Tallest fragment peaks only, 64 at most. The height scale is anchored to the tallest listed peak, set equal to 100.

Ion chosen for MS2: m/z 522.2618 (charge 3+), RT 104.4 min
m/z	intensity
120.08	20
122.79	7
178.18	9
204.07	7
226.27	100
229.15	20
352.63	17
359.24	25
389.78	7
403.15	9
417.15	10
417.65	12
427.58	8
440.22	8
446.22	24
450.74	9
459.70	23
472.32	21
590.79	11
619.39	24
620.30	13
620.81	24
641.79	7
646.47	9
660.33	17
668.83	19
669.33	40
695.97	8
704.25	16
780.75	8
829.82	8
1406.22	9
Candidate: LDPGAPDELFILAR + a calcium ion in place of two protons (+37.947 Da) (site open)
Posterior probability: 40%
Competing matches: none found
Fragment assignments: 120.08 immonium F | 359.24 y3 | 446.22 y12^3+ | 472.32 y4 | 619.39 y5 | 620.30 y11^2+ | 668.83 y12^2+ | 704.25 b7

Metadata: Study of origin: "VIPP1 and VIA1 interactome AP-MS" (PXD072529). Species in the dataset: Synechocystis sp. PCC 6803 and Chlamydomonas reinhardtii. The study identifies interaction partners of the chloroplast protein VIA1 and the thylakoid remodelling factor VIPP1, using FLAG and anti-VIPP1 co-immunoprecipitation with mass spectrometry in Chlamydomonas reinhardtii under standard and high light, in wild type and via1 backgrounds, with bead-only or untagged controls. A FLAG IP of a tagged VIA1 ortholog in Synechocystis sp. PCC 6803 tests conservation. Recorded for this sample: extract: co-immunoprecipitation eluate, in-gel trypsin digest. Cleavage enzyme: trypsin. Precursors were fragmented using HCD.